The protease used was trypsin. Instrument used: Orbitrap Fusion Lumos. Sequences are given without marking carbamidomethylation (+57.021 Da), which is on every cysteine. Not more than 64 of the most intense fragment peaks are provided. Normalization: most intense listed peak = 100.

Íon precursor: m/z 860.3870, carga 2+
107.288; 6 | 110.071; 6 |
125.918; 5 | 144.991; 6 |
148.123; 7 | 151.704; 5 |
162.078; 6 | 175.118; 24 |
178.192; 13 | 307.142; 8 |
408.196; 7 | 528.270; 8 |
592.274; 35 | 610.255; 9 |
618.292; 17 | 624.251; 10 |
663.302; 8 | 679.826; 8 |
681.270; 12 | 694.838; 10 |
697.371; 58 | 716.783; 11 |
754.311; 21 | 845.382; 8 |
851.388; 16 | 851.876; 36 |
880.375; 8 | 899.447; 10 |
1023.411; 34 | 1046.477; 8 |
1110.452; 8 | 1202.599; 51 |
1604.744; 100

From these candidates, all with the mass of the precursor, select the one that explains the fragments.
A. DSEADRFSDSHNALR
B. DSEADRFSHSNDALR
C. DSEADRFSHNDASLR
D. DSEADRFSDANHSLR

Select A (DSEADRFSDSHNALR). Per candidate, the matched b and y ions number 11 for A, 7 for B, 6 for C and 8 for D.

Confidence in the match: 0.99
What each peak is: y1 175.118 | y6 697.371 | y8 899.447 | y10 1202.599 | y12^2+ 694.838 | y14 1604.744 | b9 1023.411 | b10 1110.452 | b11^2+ 624.251 | b12^2+ 681.270 | b13^2+ 716.783 | p-H2O^2+ 851.388 | p-NH3^2+ 851.876 | imm H 110.071